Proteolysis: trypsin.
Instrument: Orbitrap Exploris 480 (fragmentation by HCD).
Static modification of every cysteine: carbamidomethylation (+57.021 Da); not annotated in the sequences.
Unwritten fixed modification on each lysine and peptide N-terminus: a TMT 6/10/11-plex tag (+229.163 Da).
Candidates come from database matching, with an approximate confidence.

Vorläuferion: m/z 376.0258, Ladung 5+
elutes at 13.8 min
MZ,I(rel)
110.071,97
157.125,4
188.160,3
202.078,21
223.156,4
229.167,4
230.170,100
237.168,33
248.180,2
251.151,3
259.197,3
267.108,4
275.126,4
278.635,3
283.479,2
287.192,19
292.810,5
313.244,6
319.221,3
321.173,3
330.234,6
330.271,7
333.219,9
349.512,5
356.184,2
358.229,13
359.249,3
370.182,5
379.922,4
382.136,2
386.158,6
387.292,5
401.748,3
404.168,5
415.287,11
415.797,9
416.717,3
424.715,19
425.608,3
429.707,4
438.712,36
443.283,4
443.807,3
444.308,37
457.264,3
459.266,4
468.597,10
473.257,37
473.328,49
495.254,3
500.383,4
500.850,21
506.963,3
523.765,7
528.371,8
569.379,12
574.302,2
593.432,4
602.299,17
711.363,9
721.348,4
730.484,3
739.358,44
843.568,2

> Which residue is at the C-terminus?
Lysine, written K.

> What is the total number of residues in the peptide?
11 residues.

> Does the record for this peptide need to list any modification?
None.

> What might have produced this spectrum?
GADEHHIGKPK
Match confidence: firm
Alternatives: none found

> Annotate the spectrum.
{"110.071": "imm(H)", "223.156": "internal-HI-28", "230.170": "whole tag", "237.168": "y2^2+", "251.151": "internal-HI", "259.197": "a1", "267.108": "internal-EH", "275.126": "internal-HH", "287.192": "b1", "292.810": "b6^3+", "330.234": "a2", "349.512": "b8^3+", "358.229": "b2", "359.249": "y1-17", "370.182": "b5^2+", "379.922": "y6^3+", "382.136": "internal-DEH", "386.158": "internal-EHH-18", "387.292": "internal-GK-28", "404.168": "internal-EHH", "415.287": "internal-GK", "415.797": "y3^2+", "425.608": "y7^3+", "429.707": "b6-18^2+", "438.712": "b6^2+", "444.308": "y4^2+", "468.597": "b9^3+", "473.257": "b3", "473.328": "y2", "495.254": "b7^2+", "500.850": "y5^2+", "506.963": "y9^3+", "523.765": "b8^2+", "528.371": "internal-IGK", "569.379": "y6^2+", "574.302": "a4", "602.299": "b4", "711.363": "a5", "721.348": "b5-18", "739.358": "b5"}

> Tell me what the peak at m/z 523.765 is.
At m/z 523.765: b8^2+, corresponding to the first 8 residues (GADEHHIG), charge 2+.

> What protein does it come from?
Phenylacetate-CoA oxygenase (AOB46_17310, A0A0N1KRG9, Chryseobacterium indologenes), residues 104 to 114; the same sequence is also encoded elsewhere (other genes: 4).